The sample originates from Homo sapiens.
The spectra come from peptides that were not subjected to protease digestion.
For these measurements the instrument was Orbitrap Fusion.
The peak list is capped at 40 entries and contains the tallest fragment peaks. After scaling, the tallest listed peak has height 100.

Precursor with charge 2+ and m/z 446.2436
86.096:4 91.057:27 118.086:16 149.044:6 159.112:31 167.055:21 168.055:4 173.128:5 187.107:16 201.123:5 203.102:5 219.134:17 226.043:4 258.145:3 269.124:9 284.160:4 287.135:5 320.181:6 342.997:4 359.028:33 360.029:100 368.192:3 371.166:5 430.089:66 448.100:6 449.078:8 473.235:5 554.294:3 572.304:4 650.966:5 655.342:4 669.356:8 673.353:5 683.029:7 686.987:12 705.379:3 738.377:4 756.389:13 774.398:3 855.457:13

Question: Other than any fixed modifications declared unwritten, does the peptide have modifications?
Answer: No, none to report.

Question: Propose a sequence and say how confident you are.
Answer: SVANTVTTV
Assignment confidence: 0.99
Not ruled out: none found

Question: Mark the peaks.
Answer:
y1: 118.086
a2: 159.112
b2: 187.107
y2-H2O: 201.123
y2: 219.134
b3: 258.145
int. ANT-H2O: 269.124
int. ANT: 287.135
y3: 320.181
b5: 473.235
b6-H2O: 554.294
b6: 572.304
b7-H2O: 655.342
b7: 673.353
y7: 705.379
b8-H2O: 756.389
b8: 774.398

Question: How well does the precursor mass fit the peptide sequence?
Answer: Calc. m/z 446.2427, error +1.9 ppm.